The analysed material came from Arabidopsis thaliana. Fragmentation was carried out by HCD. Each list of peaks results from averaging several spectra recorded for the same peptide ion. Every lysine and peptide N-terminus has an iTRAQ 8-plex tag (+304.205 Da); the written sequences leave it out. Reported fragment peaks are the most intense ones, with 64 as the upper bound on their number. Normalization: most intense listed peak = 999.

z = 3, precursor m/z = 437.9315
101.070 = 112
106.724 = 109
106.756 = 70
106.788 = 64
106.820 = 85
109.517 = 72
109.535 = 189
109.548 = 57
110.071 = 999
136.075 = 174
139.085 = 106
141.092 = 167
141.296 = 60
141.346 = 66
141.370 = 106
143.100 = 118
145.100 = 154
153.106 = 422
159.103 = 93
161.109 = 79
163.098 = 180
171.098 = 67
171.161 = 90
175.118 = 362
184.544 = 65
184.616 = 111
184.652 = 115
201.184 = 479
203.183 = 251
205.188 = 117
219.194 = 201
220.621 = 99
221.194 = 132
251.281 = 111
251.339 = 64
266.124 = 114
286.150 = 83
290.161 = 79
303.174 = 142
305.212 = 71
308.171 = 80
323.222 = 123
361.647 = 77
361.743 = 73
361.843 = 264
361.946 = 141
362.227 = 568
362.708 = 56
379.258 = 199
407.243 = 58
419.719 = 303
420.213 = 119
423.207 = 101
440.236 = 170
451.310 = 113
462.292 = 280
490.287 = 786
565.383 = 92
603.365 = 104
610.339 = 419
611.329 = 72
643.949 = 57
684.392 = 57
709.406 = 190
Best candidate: GQIVGIHQR
Posterior probability: 99%
Next best: nothing close
Molecular formula: C50[13C]7H98N19[15N]O15 | Cleavages seen: 7 of 8 | Protein's organism: Arabidopsis thaliana | Order not fixed by the main ion series: G5-I6
Assignments: 175.118 (y(1)) | 303.174 (y(2)) | 440.236 (y(3)) | 220.621 (y(3)^2+) | 610.339 (y(5)) | 709.406 (y(6)) | 362.227 (b(1)) | 490.287 (b(2)) | 603.365 (b(3)) | 286.150 (y(2)-NH3) | 423.207 (y(3)-NH3) | 462.292 (a(2)) | 266.124 (int HQ) | 308.171 (int GIH) | 407.243 (int VGIH) | 101.070 (Q immonium) | 110.071 (H immonium) | 305.212 (intact tag)